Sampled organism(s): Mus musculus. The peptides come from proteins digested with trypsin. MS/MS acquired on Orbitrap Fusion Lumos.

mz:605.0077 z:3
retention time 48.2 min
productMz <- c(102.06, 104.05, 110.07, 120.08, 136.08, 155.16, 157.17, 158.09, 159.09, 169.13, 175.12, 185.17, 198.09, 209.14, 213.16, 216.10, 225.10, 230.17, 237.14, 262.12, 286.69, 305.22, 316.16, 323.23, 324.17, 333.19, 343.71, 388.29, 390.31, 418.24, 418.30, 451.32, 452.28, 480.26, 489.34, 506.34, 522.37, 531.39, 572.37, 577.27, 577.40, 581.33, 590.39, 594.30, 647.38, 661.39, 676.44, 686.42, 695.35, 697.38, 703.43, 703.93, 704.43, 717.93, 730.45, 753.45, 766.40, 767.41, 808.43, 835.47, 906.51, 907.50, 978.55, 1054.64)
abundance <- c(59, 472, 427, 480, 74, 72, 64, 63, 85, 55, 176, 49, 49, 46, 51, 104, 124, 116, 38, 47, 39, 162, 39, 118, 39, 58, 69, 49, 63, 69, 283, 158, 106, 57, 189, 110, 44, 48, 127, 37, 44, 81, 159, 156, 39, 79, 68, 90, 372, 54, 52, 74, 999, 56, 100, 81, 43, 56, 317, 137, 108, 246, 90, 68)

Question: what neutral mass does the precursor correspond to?
Applying (m/z − 1.00728) × 3 yields 1812.001 Da.

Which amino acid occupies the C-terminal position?
R, that is, arginine.

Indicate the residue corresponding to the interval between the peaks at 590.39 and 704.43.
Difference 114.04, in line with asparagine (N) (residue mass 114.04).

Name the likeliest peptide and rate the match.
(tmtpro)-LATNMAVITNFSAR, 0.99

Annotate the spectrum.
imm M 104.05, imm F 120.08, y1-17 158.09, y1 175.12, internal VI-28 185.17, internal TN-18 198.09, internal VI 213.16, internal TN 216.10, internal NF 262.12, intact tag 305.22, y3-17 316.16, y3 333.19, a1 390.31, b1 418.30, y4 480.26, b2 489.34, b3-18 572.37, y5-17 577.27, b3 590.39, y5 594.30, a4 676.44, b4-18 686.42, y6 695.35, b4 704.43, y7 808.43, b5 835.47, b6 906.51, y8 907.50, y9 978.55

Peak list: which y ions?
y1, y3, y4, y5, y6, y7, y8 and y9.

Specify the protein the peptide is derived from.
Vacuolar protein sorting-associated protein 51 homolog (Vps51, Q3UVL4), residues 139 to 152.

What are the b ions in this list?
b1, b2, b3, b4, b5 and b6.